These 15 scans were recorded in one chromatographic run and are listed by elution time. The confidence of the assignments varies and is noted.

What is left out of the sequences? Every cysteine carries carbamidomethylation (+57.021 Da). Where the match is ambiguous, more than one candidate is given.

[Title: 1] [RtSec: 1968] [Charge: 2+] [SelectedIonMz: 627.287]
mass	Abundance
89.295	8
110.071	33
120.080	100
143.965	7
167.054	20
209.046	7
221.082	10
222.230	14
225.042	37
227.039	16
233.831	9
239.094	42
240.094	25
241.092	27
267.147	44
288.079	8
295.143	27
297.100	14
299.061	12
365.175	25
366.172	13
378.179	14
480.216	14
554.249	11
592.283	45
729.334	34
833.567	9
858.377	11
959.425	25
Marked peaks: 592.283: y5, 729.334: y6 +H, 365.175: y6++, 858.377: y7 +E, 959.425: y8 +T, 480.216: y8++, 295.143: b2 +FF, 378.179: b3-H2O, 267.147: a2, 110.071: imm H, 120.080: imm F
Candidates, best first:
1. FFTEHGICSR - 0.90
Modified residues: only the fixed ones; Formula: C55H80N16O16S; Precursor neutral mass: 1252.559 Da

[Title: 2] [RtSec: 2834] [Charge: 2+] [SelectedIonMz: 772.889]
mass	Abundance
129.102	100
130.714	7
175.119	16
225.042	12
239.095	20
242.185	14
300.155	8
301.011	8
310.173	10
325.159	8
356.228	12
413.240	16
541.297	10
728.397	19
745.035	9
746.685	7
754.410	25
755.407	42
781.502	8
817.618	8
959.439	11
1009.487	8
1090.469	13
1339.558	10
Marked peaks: 310.173: y2 +YK, 959.439: y8, 1090.469: y9 +M, 242.185: b2 +IK, 356.228: b3 +N, 129.102: y1-H2O
Candidates, best first:
1. IKNVMASFNTEYK - 0.90
Modified residues: none; Formula: C69H109N17O21S; Precursor neutral mass: 1543.763 Da

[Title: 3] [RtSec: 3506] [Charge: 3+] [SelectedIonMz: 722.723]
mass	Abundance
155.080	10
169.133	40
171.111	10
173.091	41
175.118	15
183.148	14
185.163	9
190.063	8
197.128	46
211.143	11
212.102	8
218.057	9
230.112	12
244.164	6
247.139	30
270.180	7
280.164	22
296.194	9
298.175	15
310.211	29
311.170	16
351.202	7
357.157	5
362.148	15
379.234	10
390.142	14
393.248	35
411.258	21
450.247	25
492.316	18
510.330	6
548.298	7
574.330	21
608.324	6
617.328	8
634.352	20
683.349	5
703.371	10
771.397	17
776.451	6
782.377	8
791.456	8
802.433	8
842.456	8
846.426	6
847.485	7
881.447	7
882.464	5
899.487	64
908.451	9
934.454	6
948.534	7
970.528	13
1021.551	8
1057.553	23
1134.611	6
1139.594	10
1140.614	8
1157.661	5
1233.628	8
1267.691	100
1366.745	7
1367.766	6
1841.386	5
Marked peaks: 574.330: y5, 703.371: y6 +E, 802.433: y7 +V, 899.487: y8 +P, 450.247: y8++, 970.528: y9 +A, 1057.553: y10 +S, 1267.691: y12 +PL, 634.352: y12++, 1366.745: y13 +V, 173.091: b2 +TA, 230.112: b3 +G, 390.142: b4 +C, 882.464: y8-NH3, 155.080: b2-H2O, 212.102: b3-H2O, 782.377: b8-H2O, 881.447: b9-H2O, 362.148: a4, 169.133: internal PV-CO, 183.148: internal PL-CO, 190.063: internal GC-CO, 197.128: internal PV, 211.143: internal PL, 218.057: internal GC, 280.164: internal TVP-H2O, 298.175: internal TVP, 310.211: internal PVL, 357.157: internal CPV, 411.258: internal PVLT, 510.330: internal PVLTV
Candidates, best first:
1. TAGCPVLTVPLSAPVESRPSK - 0.99
Modified residues: only the fixed ones; Formula: C94H160N26O30S; Precursor neutral mass: 2165.147 Da

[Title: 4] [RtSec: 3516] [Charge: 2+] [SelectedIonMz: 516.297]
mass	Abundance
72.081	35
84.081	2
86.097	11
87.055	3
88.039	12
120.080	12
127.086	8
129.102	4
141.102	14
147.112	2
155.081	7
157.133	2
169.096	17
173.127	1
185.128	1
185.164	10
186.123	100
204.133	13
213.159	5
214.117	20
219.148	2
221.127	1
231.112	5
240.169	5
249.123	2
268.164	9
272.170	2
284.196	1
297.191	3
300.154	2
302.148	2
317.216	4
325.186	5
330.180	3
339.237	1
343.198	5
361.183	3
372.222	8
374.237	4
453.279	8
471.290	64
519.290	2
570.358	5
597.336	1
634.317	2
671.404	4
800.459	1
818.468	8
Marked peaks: 147.112: y1 +K, 204.133: y2 +G, 317.216: y3 +I, 374.237: y4 +G, 471.290: y5 +P, 570.358: y6 +V, 671.404: y7 +T, 818.468: y8 +F, 214.117: b2 +NV, 361.183: b3 +F, 129.102: y1-H2O, 800.459: y8-H2O, 87.055: a1, 186.123: a2, 127.086: internal PG-CO, 155.081: internal PG, 221.127: internal FT-CO, 231.112: internal FT-H2O, 249.123: internal FT, 268.164: internal PGI, 325.186: internal PGIG, 72.081: imm V, 84.081: imm K-NH3, 86.097: imm L/I, 120.080: imm F
Candidates, best first:
1. NVFTVPGIGK - 0.99
Modified residues: none; Formula: C48H78N12O13; Precursor neutral mass: 1030.579 Da
Probably mixed in: VLAIDFPAGK [z=2] - 213.159: b2, 284.196: b3, 372.222: y4, 519.290: y5, 634.317: y6

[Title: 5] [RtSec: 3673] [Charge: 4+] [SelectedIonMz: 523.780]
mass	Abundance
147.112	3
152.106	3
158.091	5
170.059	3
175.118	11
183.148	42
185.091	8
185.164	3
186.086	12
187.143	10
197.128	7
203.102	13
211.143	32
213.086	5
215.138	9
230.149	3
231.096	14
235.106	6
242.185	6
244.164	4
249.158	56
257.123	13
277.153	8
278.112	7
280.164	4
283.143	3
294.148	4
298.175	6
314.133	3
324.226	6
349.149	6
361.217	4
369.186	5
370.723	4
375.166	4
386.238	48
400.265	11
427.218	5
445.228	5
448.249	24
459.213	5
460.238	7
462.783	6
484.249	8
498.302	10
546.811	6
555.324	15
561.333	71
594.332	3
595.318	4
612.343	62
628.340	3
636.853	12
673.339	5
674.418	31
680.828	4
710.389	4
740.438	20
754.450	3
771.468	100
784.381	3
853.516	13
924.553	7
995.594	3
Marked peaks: 147.112: y1 +K, 244.164: y2 +P, 400.265: y3 +R, 612.343: y5 +PD, 740.438: y6 +K, 370.723: y6++, 853.516: y7 +L, 924.553: y8 +A, 462.783: y8++, 995.594: y9 +A, 498.302: y9++, 555.324: y10++ +N, 636.853: y11++ +Y, 710.389: y12++ +F, 215.138: b2 +LT, 445.228: b4 +TE, 673.339: b6 +LD, 594.332: y5-H2O, 595.318: y5-NH3, 546.811: y10-NH3++, 628.340: y11-NH3++, 197.128: b2-H2O, 298.175: b3-H2O, 427.218: b4-H2O, 187.143: a2, 257.123: internal NAA, 349.149: internal YNA, 369.186: internal PDR
Candidates, best first:
1. LTTELDFYNAALKPDRPK - 0.99
Modified residues: none; Formula: C95H150N24O29; Precursor neutral mass: 2091.091 Da

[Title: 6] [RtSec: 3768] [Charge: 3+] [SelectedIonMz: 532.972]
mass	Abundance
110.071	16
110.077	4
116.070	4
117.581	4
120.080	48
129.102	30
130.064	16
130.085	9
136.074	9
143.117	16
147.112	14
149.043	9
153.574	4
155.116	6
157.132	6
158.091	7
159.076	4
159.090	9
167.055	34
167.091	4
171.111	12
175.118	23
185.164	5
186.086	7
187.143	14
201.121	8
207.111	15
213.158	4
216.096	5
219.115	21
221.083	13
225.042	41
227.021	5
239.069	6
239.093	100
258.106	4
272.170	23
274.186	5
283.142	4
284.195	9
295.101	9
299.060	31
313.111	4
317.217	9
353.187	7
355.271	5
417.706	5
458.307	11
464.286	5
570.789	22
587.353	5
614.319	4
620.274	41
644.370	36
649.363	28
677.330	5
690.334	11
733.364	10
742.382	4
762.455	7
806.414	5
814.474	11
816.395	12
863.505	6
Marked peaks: 175.118: y1 +R, 274.186: y2 +V, 458.307: y4 +AI, 587.353: y5 +E, 644.370: y6 +G, 814.474: y8 +GI, 171.111: b2 +VA, 284.195: b3 +L, 158.091: y1-NH3, 143.117: a2
Candidates, best first:
1. VALVTGGNAGIGEAIVR - 0.99
Modified residues: none; Formula: C69H121N21O22; Precursor neutral mass: 1595.894 Da
Probably mixed in: AYRGGDITLGQFGLK [z=3] - 147.112: y1, 317.217: y3, 464.286: y4, 620.274: b6, 649.363: y6, 733.364: b7

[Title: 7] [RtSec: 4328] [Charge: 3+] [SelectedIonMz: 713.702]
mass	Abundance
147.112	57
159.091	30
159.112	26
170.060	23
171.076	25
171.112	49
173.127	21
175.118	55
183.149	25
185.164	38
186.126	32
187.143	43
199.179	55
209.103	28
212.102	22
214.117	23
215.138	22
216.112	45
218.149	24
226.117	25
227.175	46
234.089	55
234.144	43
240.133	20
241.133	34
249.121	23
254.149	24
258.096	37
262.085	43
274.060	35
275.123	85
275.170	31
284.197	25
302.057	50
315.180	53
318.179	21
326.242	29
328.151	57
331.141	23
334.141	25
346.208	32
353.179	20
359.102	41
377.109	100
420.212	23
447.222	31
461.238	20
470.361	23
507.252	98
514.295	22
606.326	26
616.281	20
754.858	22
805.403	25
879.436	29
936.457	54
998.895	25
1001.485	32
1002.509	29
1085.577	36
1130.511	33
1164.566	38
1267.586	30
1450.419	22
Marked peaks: 175.118: y1 +R, 1001.485: y9, 1130.511: y10 +E, 1267.586: y11 +H, 754.858: y14++ +AVA, 805.403: y15++ +T, 171.112: b2 +LG, 284.197: b3 +L
Candidates, best first:
1. LGLFVTAVAHEGETEPELAR - 0.90
Modified residues: none; Formula: C95H151N25O31; Precursor neutral mass: 2138.084 Da

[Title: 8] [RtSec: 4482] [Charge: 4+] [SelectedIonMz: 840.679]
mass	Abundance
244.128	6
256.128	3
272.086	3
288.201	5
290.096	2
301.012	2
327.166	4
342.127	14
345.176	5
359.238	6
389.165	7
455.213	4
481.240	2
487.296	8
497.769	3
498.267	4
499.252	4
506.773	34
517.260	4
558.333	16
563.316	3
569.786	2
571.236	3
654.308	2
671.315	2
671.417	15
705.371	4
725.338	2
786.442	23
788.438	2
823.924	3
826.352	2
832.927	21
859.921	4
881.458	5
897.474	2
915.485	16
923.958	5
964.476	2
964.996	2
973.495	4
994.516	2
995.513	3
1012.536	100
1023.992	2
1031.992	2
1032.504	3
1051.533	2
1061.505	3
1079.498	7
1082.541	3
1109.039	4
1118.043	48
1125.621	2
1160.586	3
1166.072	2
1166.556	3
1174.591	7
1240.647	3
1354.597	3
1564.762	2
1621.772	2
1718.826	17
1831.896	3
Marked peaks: 288.201: y2 +LR, 359.238: y3 +A, 487.296: y4 +Q, 558.333: y5 +A, 671.417: y6 +L, 786.442: y7 +D, 915.485: y8 +E, 1012.536: y9 +P, 506.773: y9++, 1125.621: y10 +I, 563.316: y10++, 1240.647: y11 +D, 389.165: b4, 517.260: b5 +K, 705.371: b14++, 832.927: b17++ +PTG, 973.495: b20++ +PPS, 1118.043: b23++ +SSD, 1174.591: b24++ +I, 897.474: y8-H2O, 995.513: y9-NH3, 497.769: y9-H2O++, 256.128: b3-H2O, 499.252: b5-H2O, 654.308: b7-NH3, 327.166: b7-H2O++, 1051.533: b11-H2O, 569.786: b12-H2O++, 823.924: b17-H2O++, 1109.039: b23-H2O++, 1166.072: b24-NH3++, 244.128: internal DK, 272.086: internal SSD-H2O, 290.096: internal SSD, 342.127: internal PED, 345.176: internal TDK, 455.213: internal DIPE, 571.236: internal PPSSSD, 498.267: y9-H2O++ iso1
Candidates, best first:
1. ATTDKPGPLSTSPRPTGPPSSSDIPEDLAQALR - 0.99
Modified residues: none; Formula: C143H235N41O52; Precursor neutral mass: 3358.687 Da

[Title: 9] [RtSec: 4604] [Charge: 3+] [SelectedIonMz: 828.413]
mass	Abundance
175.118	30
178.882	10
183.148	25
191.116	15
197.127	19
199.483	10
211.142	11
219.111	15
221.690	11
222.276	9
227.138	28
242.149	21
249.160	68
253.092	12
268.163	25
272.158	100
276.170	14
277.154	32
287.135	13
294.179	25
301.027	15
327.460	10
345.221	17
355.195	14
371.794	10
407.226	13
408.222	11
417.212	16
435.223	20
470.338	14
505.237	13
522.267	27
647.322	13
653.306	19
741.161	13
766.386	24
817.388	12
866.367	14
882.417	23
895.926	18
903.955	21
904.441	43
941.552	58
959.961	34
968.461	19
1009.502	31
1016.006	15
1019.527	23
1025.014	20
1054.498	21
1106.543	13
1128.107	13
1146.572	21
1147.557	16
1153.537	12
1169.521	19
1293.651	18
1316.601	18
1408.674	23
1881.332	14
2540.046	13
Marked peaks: 294.179: y2 +FK, 408.222: y3 +N, 522.267: y5 +GG, 653.306: y6 +M, 766.386: y7 +L, 1009.502: y9 +KD, 1146.572: y10 +H, 1293.651: y11 +F, 647.322: y11++, 1408.674: y12 +D, 904.441: y16++, 968.461: y17++ +Q, 1025.014: y18++ +L, 1106.543: y19++ +Y, 272.158: b3 +SAI, 435.223: b4 +Y, 276.170: y2-H2O, 277.154: y2-NH3, 505.237: y5-NH3, 895.926: y16-NH3++, 959.961: y17-NH3++, 1016.006: y18-H2O++, 417.212: b4-H2O, 407.226: a4, 242.149: internal LQ, 287.135: internal QGT
Candidates, best first:
1. SAIYLQGTQLDFHKDLMGGNFK - 0.99
Modified residues: none; Formula: C112H171N29O33S; Precursor neutral mass: 2482.217 Da

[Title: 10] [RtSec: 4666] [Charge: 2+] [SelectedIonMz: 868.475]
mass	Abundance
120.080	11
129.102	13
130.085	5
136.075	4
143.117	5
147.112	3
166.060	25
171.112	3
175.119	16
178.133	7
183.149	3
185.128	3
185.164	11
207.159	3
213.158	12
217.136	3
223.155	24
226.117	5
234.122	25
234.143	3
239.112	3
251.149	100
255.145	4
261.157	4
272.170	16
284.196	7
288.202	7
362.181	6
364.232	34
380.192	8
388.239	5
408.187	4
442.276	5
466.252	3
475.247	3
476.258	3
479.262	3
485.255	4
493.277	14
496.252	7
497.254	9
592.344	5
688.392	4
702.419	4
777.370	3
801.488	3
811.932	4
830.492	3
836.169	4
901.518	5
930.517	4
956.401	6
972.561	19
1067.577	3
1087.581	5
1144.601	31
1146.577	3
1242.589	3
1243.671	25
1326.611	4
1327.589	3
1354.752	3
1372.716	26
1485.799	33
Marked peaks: 175.119: y1 +R, 272.170: y2 +P, 442.276: y4 +AV, 702.419: y6 +FI, 830.492: y7 +Q, 901.518: y8 +A, 972.561: y9 +A, 1087.581: y10 +D, 1144.601: y11 +G, 1243.671: y12 +V, 1372.716: y13 +E, 1485.799: y14 +L, 811.932: y15++ +H, 251.149: b2 +LH, 364.232: b3 +L, 493.277: b4 +E, 592.344: b5 +V, 255.145: y2-NH3, 223.155: a2, 143.117: internal AV-CO, 171.112: internal AV, 185.128: internal IA, 261.157: internal FI, 284.196: internal IAV, 362.181: internal HLE-H2O, 380.192: internal HLE, 479.262: internal HLEV, 120.080: imm F
Candidates, best first:
1. LHLEVGDAAQFIAVPR - 0.99
Modified residues: none; Formula: C79H126N22O22; Precursor neutral mass: 1734.935 Da

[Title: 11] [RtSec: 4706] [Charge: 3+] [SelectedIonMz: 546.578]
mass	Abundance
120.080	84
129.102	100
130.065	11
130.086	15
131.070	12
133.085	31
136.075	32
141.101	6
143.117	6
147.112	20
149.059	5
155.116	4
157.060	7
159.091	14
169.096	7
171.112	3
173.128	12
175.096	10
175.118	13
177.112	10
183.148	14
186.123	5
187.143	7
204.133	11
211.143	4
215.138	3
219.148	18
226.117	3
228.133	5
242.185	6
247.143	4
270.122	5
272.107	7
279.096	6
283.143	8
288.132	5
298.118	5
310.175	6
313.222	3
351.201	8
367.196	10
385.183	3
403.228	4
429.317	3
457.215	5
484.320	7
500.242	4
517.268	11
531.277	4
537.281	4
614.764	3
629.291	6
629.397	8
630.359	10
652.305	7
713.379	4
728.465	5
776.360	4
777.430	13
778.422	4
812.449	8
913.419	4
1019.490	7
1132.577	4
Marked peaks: 147.112: y1 +K, 310.175: y2 +Y, 367.196: y3 +G, 629.291: y5 +FD, 776.360: y6 +F, 913.419: y7 +H, 457.215: y7++, 614.764: y10++ +DAE, 247.143: b2 +VF, 129.102: y1-H2O, 130.086: y1-NH3, 219.148: a2, 120.080: imm F, 136.075: imm Y
Candidates, best first:
1. VFYDAEHFFDGYK - 0.99
Modified residues: none; Formula: C80H100N16O22; Precursor neutral mass: 1636.712 Da

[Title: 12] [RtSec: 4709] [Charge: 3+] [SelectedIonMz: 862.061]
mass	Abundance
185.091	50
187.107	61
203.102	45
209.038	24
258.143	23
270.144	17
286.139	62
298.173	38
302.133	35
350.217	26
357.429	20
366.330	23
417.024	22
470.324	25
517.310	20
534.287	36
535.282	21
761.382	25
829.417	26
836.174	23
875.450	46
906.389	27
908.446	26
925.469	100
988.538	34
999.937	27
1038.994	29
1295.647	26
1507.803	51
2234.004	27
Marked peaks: 534.287: y5, 925.469: y8 +PFF, 906.389: y15++, 203.102: b2 +TT, 258.143: y2-NH3, 908.446: y8-NH3, 185.091: b2-H2O, 298.173: b3-H2O, 286.139: internal IGD, 302.133: internal DVS
Candidates, best first:
1. TTIGDVSVDICSNCHPFFTGTQK - 0.60
Precursor neutral mass: 2583.161 Da

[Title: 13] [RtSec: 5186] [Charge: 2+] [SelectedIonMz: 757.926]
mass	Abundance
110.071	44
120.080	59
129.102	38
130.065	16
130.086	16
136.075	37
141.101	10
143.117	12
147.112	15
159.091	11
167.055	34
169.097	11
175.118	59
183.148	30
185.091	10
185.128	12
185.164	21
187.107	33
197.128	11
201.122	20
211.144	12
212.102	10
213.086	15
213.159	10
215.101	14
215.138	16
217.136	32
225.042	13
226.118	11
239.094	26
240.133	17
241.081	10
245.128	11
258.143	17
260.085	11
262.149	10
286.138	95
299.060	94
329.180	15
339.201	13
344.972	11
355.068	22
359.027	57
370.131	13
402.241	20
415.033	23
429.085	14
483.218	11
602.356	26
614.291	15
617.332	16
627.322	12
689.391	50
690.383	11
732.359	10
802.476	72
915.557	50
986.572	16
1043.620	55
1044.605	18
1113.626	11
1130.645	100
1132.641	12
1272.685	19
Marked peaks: 175.118: y1 +R, 402.241: y3 +VQ, 602.356: y5 +SI, 689.391: y6 +S, 802.476: y7 +L, 915.557: y8 +I, 1043.620: y10 +GA, 1130.645: y11 +S, 286.138: b3 +GDL, 1113.626: b12, 258.143: a3, 329.180: internal SGAI
Candidates, best first:
1. GDLVSGAILSSIVQR - 0.99
Modified residues: none; Formula: C65H115N19O22; Precursor neutral mass: 1513.837 Da

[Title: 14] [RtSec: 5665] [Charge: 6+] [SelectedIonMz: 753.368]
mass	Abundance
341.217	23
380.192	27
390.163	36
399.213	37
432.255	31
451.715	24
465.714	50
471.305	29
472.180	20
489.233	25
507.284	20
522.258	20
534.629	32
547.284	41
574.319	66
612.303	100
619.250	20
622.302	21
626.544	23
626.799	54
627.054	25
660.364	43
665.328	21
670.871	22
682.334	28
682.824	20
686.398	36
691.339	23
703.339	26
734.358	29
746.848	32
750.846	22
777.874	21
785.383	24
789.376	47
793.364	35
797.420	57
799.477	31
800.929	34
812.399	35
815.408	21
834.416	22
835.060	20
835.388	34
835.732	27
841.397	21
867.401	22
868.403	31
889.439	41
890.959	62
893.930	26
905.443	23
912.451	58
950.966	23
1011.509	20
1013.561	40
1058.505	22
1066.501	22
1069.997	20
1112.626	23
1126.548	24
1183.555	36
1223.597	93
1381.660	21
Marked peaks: 432.255: y4, 547.284: y5 +D, 660.364: y6 +L, 797.420: y7 +H, 399.213: y7++, 912.451: y8 +D, 1011.509: y9 +V, 1126.548: y10 +D, 1223.597: y11 +P, 612.303: y11++, 1381.660: y13 +GT, 691.339: y13++, 812.399: y15++ +LE, 893.930: y16++ +Y, 380.192: b3 +LHE, 793.364: b6 +HFE, 465.714: b7++ +H, 522.258: b8++ +L, 750.846: b12++, 1183.555: b21++, 789.376: b21+++, 835.060: b22+++ +H, 682.334: y13-H2O++, 682.824: y13-NH3++, 746.848: y14-H2O++, 835.388: b22+++ iso1
Candidates, best first:
1. LHEHFEHLAQEEVGHSSGLIDHILYLEGTPDVDHLDAVSR - 0.90
Modified residues: none; Formula: C199H300N56O65; Precursor neutral mass: 4514.164 Da

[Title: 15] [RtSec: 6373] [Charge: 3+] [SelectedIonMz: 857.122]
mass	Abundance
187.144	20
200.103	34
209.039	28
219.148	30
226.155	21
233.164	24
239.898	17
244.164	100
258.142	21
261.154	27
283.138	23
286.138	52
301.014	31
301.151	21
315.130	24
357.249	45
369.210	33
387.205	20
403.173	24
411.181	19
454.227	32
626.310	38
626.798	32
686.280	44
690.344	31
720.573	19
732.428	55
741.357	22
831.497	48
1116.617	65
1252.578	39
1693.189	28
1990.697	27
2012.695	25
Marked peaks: 244.164: y2 +PK, 357.249: y3 +L, 732.428: y6 +FLD, 831.497: y7 +V, 1116.617: y10 +GDI, 200.103: b2 +QA, 301.151: b3 +T, 226.155: y2-H2O, 283.138: b3-H2O, 454.227: b5-NH3, 1252.578: b12-NH3, 626.310: b12-H2O++, 626.798: b12-NH3++, 258.142: internal GIS, 286.138: internal LGD, 315.130: internal AQD
Candidates, best first:
1. QATIGISHFAQDALGDIVFLDLPK - 0.90
Modified residues: none; Formula: C118H185N29O35; Precursor neutral mass: 2568.344 Da

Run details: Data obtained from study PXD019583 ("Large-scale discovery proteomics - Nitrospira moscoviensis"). Organism: Nitrospira moscoviensis. The sample: run type: fraction series; strain: M-1; genome: NZ_CP011801.1; material: cells; medium: NOB mineral salts medium with nitrite; setting: membrane bioreactor, steady state; extract: soluble protein fraction, high pH reversed-phase fractionated; fraction: high pH fraction 6. The protease here was trypsin. Instrument used: Q Exactive.